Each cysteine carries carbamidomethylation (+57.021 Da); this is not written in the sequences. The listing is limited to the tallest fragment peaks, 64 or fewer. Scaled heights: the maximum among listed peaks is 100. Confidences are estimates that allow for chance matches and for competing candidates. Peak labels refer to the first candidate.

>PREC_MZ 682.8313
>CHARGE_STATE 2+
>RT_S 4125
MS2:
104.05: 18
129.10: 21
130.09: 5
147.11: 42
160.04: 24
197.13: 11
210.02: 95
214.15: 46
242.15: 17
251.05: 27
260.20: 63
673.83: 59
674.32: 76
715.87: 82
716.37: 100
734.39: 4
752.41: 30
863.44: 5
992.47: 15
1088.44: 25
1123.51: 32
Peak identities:
104.05	M immonium
129.10	y1-H2O
130.09	y1-NH3
147.11	y1
214.15	a2
242.15	b2
260.20	y2
673.83	prec-H2O++
674.32	prec-NH3++
716.37	y6-H2O
734.39	y6
863.44	y7
992.47	y8
1088.44	b9-NH3
1123.51	y9
Top candidate: QLMEECAKDIK
Probability: 0.99
Modifications: only the fixed ones; Calculated mass: 1363.6476 Da; Intensity explained: 66%; Bonds covered: 6 of 10; Species: Pseudomonas putida; Measured neutral mass: 1363.648 Da; Stretches of unproven order: Q1-L2, C6-D9

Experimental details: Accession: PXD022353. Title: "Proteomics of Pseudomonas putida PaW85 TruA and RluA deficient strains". Species: Pseudomonas putida KT2440. Conditions of this sample: strain: PaW85 (KT2440 isogenic); material: whole cells; genotype: wild type; medium: M9 glucose + casamino acids; time: mid-log phase. The digest was prepared with trypsin. The instrument used was LTQ Orbitrap XL.